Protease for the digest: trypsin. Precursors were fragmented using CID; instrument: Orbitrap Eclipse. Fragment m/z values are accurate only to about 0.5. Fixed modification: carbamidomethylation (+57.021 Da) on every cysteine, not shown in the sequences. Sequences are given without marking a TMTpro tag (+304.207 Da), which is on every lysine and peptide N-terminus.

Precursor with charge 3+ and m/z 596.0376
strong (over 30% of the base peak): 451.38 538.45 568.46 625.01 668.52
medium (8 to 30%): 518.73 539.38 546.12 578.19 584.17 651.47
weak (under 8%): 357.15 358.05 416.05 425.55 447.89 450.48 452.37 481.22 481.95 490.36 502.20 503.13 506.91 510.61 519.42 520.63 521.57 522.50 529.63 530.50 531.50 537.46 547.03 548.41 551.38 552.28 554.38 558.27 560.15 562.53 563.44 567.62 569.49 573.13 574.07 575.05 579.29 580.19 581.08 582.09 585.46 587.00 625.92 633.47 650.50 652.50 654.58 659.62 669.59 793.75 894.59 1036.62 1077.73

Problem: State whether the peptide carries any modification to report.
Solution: No modifications to list.

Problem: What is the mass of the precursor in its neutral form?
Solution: Neutral mass = 3 × (m/z − 1.00728) = 1785.091 Da.

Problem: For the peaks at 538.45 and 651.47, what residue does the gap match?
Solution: The gap comes to 113.02. The residue that fits is leucine or isoleucine (L/I), residue mass 113.08.

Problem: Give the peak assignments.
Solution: 451.38 is y1 +K; 538.45 is y2 +S; 651.47 is y3 +L; 551.38 is b2 +FV; 1036.62 is b7; 518.73 is b7(2+); 568.46 is b8(2+) +V; 625.01 is b9(2+) +L; 539.38 is y2 iso1; 652.50 is y3 iso1

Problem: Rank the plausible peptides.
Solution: FVSVLEGVLSK
Chance of being right: 99%

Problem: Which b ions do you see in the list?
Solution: b2, b7, b8 and b9.

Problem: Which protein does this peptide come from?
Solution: Calcium-dependent secretion activator 2 (CADPS2, Q86UW7), residues 1130 to 1140.

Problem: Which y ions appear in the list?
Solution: y1, y2 and y3.

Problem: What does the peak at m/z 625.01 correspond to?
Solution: The ion observed at m/z 625.01 is b9(2+). It represents the first 9 residues (FVSVLEGVL), charge 2+.